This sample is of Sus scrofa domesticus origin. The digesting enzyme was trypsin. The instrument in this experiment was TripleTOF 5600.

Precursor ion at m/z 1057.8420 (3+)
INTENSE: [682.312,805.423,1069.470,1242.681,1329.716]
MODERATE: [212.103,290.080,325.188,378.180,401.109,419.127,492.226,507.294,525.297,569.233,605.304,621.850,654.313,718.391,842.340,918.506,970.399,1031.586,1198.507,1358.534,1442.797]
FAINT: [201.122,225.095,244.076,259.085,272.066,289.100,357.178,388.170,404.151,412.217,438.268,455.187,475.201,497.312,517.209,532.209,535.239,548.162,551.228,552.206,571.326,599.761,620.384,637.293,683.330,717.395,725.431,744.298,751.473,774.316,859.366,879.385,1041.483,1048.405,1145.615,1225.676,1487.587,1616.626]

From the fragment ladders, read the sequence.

Charge 3+ and m/z 1057.8420 put the neutral mass of the precursor at 3170.504 Da.

The y ladder begins at 19.018 (water plus a proton) and is read from the C-terminus:
y(n) 378.180: +359.162 = unidentified residues
y(n) 492.226: +114.046 = N
y(n) 605.304: +113.078 = L/I
y(n) 718.391: +113.087 = L/I
y(n) 805.423: +87.032 = S
y(n) 918.506: +113.083 = L/I
y(n) 1031.586: +113.080 = L/I
y(n) 1145.615: +114.029 = N
y(n) 1242.681: +97.066 = P
y(n) 1329.716: +87.035 = S
y(n) 1442.797: +113.081 = L/I
Delta mass, final y ion to intact peptide (MH+): 1728.71 = unidentified residues

In the b series, reading runs from the N-terminus and begins at a proton (1.007):
b2 225.095: +224.088 = maybe H + S; order not shown
b4 455.187: +230.092 = maybe E + T, or M + V; order not shown
b5 569.233: +114.046 = N
b6 682.312: +113.079 = L/I
b7 842.340: +160.028 = C(+57.02)
b8 970.399: +128.059 = Q
b9 1069.470: +99.071 = V
b10 1198.507: +129.037 = E
b11 1358.534: +160.027 = C(+57.02)
b12 1487.587: +129.053 = E
b13 1616.626: +129.039 = E

From b 1616.626, y 1442.797 and the neutral mass: 113.10 = L/I

Reading, N- to C-terminus: <224.088><230.092>NLC[+57.0215]QVEC[+57.0215]EELLSPNLLSLLN<359.162> (unresolved stretches are given as masses). Leu and Ile weigh the same, so both are written L.

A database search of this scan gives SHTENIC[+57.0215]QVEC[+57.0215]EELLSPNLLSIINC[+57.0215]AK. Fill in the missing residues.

- SH: calculated 224.091, observed 224.088
- TE: calculated 230.090, observed 230.092
- C[+57.0215]AK: calculated 359.163, observed 359.162
Total: 3170.505 Da calculated, 3170.504 Da from the precursor.

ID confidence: 0.99
Peak identities:
ion	m/z
y3+	378.180
y4+	492.226
y5+	605.304
y6+	718.391
y7+	805.423
y8+	918.506
y9+	1031.586
y10+	1145.615
y11+	1242.681
y11++	621.850
y12+	1329.716
y13+	1442.797
b2+	225.095
b4+	455.187
b5+	569.233
b6+	682.312
b7+	842.340
b8+	970.399
b9+	1069.470
b9++	535.239
b10+	1198.507
b10++	599.761
b11+	1358.534
b12+	1487.587
b12++	744.298
b13+	1616.626
y2-NH3+	201.122
y4-NH3+	475.201
y9-H2O++	507.294
b5-H2O+	551.228
b5-NH3+	552.206
int PN	212.103
int EC[+57.0215]	290.080
int PNL	325.188
int ENI	357.178
int LSPN	412.217
int PNLL	438.268
int ENIC[+57.0215]	517.209
int C[+57.0215]EEL	532.209
int EC[+57.0215]EE	548.162